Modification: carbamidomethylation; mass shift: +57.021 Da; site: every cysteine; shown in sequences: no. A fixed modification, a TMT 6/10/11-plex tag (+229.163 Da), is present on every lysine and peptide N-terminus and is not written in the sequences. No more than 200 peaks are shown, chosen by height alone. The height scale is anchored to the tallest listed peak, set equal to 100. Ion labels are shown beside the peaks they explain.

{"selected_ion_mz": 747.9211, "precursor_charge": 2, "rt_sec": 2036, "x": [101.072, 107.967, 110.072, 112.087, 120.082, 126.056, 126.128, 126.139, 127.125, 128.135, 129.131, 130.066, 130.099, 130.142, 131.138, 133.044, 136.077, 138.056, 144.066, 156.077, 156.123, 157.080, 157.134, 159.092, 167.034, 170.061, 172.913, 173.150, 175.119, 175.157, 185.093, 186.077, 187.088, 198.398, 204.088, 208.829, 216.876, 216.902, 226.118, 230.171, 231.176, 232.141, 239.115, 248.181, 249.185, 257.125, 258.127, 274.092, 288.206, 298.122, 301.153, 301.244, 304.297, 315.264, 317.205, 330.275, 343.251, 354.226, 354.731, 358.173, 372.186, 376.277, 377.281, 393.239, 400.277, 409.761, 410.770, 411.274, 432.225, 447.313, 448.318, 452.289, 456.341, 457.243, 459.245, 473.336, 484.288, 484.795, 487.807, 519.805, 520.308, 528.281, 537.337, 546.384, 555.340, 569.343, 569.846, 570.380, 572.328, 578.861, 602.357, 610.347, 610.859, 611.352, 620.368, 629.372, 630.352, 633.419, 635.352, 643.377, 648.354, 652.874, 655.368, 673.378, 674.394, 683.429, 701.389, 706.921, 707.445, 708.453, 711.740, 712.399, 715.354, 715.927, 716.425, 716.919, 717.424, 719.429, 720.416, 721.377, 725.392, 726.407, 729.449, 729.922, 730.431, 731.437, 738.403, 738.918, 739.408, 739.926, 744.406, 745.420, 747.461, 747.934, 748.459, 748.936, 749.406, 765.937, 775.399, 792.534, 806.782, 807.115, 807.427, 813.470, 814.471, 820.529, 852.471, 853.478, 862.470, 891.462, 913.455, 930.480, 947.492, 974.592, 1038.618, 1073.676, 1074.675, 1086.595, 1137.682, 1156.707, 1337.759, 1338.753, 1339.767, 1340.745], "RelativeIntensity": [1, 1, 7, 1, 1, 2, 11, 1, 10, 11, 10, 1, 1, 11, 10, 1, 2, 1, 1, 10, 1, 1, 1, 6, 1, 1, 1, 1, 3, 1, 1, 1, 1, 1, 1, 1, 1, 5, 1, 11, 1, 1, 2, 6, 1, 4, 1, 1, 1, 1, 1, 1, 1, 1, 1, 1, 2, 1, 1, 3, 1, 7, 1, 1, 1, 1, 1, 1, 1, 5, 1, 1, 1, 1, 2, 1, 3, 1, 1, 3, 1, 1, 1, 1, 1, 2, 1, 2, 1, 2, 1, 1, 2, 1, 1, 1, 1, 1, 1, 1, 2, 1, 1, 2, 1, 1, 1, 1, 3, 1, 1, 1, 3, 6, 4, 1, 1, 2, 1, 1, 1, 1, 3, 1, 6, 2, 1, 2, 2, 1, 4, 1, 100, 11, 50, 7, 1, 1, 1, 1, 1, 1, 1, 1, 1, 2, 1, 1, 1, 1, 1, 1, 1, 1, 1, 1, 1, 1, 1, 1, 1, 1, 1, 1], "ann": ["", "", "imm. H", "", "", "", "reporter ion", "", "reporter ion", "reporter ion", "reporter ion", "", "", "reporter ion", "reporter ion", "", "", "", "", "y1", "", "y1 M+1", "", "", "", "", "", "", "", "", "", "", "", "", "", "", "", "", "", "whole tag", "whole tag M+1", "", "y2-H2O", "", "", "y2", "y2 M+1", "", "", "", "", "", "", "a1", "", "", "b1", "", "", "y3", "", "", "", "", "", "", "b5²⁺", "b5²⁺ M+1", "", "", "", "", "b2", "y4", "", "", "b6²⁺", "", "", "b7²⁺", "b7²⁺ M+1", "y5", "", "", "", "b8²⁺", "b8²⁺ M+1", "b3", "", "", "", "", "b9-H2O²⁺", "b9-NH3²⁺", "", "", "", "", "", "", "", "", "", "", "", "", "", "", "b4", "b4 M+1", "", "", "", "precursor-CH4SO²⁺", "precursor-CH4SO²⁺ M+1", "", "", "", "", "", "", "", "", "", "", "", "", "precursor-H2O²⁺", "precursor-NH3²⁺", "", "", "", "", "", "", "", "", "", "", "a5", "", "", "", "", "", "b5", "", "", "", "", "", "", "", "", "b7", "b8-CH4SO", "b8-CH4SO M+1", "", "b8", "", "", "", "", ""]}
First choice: ILNHIM(+15.99)AVTTH
Certainty: 0.99
Competing matches: nothing close
Modified residues: oxidation on M6; Formula: C63[13C]4H112N17[15N]O18S; Precursor error: +3.3 ppm; Backbone bonds with an ion: 10 of 10; Measured neutral mass: 1493.828 Da; Cleavage: one end was not made by the enzyme

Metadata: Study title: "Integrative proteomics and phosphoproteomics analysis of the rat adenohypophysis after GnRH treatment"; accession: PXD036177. Organism of origin: Rattus norvegicus. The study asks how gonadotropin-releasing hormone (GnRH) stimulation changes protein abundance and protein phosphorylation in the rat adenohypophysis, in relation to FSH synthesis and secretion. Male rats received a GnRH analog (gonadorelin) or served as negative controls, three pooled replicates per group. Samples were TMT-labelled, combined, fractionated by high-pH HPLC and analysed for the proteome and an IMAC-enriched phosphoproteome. Sample conditions: material: adenohypophysis; multiplexed conditions: negative control and GnRH (gonadorelin) treated. The peptides come from proteins digested with trypsin. The mass spectrometer used was Q Exactive HF, with HCD as the fragmentation method.